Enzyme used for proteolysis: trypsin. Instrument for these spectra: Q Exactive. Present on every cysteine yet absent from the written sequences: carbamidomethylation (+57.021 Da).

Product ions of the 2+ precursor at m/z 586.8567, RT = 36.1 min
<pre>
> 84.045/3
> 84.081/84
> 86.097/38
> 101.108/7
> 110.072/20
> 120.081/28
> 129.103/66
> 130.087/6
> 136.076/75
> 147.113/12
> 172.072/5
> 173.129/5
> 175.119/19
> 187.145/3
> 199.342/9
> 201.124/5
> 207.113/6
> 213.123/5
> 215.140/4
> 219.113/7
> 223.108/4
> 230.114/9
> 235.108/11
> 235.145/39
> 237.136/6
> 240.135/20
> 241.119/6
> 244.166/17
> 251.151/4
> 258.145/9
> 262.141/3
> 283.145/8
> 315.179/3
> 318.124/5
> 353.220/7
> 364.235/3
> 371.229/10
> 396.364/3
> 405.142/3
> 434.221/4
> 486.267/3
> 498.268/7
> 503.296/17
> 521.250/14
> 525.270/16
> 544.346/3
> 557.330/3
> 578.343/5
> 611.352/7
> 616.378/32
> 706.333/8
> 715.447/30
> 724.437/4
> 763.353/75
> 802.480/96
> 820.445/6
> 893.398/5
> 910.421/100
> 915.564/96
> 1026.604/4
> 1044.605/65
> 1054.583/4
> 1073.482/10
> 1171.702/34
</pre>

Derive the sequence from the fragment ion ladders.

Given a precursor m/z of 586.8567 and a charge of 2+, the neutral mass equals 1171.699 Da.

Reading the y ions from the C-terminus, with water plus a proton (19.018) as the start:
y1 175.119: +156.101 = R
y ion 503.296: +328.177 = an unresolved gap
y ion 616.378: +113.082 = L/I
y ion 715.447: +99.069 = V
y ion 802.480: +87.033 = S
y ion 915.564: +113.084 = L/I
y ion 1044.605: +129.041 = E
Remaining mass between the last y ion and MH+: 128.10 = K

From a start of one proton (1.007), the b ions read from the N-terminal end:
b2 258.145: +257.138 = a mass that would fit E + K, or R + T
b3 371.229: +113.084 = L/I
b5 557.330: +186.101 = a mass that would fit S + V

Partial sequence: KELSVL<328.177>R. L stands for leucine or isoleucine, which have the same mass.

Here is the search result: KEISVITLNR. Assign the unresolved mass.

328.177 = TLN (calculated 328.175)
Peptide mass: 1171.692 Da (calculated).

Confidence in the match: 99%
Fragment ions:
175.12	y1+
503.30	y4+
616.38	y5+
715.45	y6+
802.48	y7+
915.56	y8+
1044.61	y9+
258.15	b2+
371.23	b3+
557.33	b5+
486.27	y4-NH3+
1026.60	y9-H2O+
240.14	b2-H2O+
241.12	b2-NH3+
353.22	b3-H2O+
101.11	a1+
578.34	parent-NH3++
84.05	Imm-E-H2O
84.08	Imm-K-NH3
86.10	Imm-L/I
Likely also present: VYFGGQSVCR, 2+, precursor 586.78. Ions: y3+ 434.22, y4+ 521.25, y6+ 706.33, y7+ 763.35, y8+ 910.42, y9+ 1073.48